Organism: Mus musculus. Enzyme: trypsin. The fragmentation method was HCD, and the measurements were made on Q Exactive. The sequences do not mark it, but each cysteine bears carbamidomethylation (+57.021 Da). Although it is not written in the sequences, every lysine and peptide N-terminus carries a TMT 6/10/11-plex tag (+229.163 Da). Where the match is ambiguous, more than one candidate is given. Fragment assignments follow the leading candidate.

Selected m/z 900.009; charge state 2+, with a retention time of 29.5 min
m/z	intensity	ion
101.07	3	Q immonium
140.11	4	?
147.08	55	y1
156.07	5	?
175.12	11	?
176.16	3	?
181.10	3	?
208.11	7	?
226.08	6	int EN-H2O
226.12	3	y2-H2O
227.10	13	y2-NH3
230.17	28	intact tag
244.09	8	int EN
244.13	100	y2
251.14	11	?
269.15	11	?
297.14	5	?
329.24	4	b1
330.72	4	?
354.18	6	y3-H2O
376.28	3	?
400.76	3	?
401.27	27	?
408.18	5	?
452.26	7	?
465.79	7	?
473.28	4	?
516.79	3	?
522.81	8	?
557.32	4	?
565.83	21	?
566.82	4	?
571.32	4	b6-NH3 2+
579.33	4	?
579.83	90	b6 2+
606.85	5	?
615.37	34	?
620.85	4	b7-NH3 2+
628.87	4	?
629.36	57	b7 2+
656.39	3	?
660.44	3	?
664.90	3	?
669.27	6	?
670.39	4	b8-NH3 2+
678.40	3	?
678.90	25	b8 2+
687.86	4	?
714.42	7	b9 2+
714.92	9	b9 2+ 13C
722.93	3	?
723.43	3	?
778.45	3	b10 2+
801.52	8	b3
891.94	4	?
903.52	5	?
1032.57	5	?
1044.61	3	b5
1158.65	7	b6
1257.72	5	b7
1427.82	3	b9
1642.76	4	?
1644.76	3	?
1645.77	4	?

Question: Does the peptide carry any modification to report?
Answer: No reportable modification.

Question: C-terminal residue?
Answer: Q (glutamine).

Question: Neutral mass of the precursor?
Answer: 1798.003 Da, obtained as 2 × (m/z − 1.00728).

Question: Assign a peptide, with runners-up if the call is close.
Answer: VKDENNVVAQPQ
Conf.: 0.99

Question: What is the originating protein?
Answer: Zinc-alpha-2-glycoprotein (Azgp1, Q64726), residues 296 to 307.